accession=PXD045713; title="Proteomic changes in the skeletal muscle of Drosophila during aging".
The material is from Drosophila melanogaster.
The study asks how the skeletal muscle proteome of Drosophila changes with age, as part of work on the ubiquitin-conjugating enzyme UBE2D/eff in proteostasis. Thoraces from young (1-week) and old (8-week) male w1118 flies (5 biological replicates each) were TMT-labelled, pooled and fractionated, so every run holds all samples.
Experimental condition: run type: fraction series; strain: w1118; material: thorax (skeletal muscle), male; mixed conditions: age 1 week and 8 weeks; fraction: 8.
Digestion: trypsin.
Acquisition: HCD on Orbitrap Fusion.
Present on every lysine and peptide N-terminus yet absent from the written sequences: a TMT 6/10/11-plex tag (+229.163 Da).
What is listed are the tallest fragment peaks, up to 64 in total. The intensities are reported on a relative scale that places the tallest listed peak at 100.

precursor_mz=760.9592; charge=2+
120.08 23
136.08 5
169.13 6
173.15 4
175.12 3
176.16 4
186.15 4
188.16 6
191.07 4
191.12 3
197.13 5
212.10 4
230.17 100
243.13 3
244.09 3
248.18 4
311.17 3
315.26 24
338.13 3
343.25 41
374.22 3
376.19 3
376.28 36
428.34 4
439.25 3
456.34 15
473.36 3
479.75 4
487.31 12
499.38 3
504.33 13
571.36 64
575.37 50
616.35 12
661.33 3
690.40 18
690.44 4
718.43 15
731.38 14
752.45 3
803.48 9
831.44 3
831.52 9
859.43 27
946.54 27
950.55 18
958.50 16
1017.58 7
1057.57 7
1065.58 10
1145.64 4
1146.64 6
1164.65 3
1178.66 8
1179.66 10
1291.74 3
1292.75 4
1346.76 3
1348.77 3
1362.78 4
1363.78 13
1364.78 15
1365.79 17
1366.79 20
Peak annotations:
m/z 230.17: cleaved tag
m/z 571.36: b3
m/z 575.37: y3
m/z 343.25: b1
m/z 376.28: y1
m/z 946.54: b6
m/z 315.26: a1
m/z 120.08: F immonium
m/z 950.55: y6
m/z 690.40: y4
m/z 718.43: b4
m/z 456.34: b2
m/z 504.33: y2
m/z 487.31: y2-NH3
m/z 1065.58: y7
m/z 1179.66: y8 isotope
m/z 831.52: b5
m/z 803.48: y5
m/z 1178.66: y8
m/z 1017.58: b7
m/z 428.34: a2
m/z 690.44: a4
m/z 1145.64: b8
m/z 376.19: int(LDF)
Best match: LLDFLDAQK
Match probability: 99%
Runners-up: -
Modifications: only the fixed ones; Formula: C65[13C]8H119N13[15N]2O19; Calculated mass: 1519.9016 Da; Precursor error: +1.5 ppm; Share of listed intensity explained: 67%; Species: Drosophila melanogaster; Precursor neutral mass: 1519.904 Da